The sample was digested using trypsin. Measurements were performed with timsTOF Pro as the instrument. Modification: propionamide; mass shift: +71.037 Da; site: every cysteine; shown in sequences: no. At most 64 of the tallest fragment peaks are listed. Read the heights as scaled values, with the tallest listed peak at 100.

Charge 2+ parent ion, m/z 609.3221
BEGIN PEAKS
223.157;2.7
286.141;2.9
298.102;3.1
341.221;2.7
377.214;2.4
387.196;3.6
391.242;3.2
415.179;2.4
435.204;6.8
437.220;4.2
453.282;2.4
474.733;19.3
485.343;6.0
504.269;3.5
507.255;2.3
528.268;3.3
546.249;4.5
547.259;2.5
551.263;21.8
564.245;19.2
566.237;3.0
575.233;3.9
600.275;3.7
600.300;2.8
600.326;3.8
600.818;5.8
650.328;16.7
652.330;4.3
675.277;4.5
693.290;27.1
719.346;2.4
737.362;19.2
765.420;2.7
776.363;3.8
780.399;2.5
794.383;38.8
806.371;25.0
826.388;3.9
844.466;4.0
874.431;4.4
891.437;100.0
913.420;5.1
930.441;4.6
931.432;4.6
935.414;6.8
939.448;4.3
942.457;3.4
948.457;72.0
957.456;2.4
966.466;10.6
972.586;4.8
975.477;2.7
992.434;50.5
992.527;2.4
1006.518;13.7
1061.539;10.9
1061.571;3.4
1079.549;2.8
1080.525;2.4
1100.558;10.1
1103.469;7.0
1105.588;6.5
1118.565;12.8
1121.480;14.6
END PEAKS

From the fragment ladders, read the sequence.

With a charge of 2+, the precursor at m/z 609.3221 amounts to 1216.630 Da as a neutral molecule.

y series, C-terminal end first, starting from the mass of water plus a proton (19.018):
y? 377.214: +358.196 = an open gap
y? 551.263: +174.049 = C(+71.04)
y? 650.328: +99.065 = V
y? 737.362: +87.034 = S
y? 794.383: +57.021 = G
y? 891.437: +97.054 = P
y? 948.457: +57.020 = G
y? 1061.539: +113.082 = L/I
y? 1118.565: +57.026 = G
Intact peptide (MH+) less the final y ion: 99.07 = V

The steps fix VGLGPGSVC{358.196}, where a mass stands for residues that they leave open. I and L are not distinguished.

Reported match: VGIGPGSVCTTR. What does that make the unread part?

- TTR: calculated 358.196, observed 358.196
The whole peptide comes to 1216.623 Da, against 1216.630 measured.

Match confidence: near certain
Fragment ions: [(377.214, "y3"), (437.220, "y8-H2O++"), (474.733, "y9++"), (551.263, "y4"), (650.328, "y5"), (719.346, "y6-H2O"), (737.362, "y6"), (794.383, "y7"), (891.437, "y8"), (930.441, "y9-H2O"), (931.432, "y9-NH3"), (948.457, "y9"), (1061.539, "y10"), (1100.558, "y11-H2O"), (1118.565, "y11")]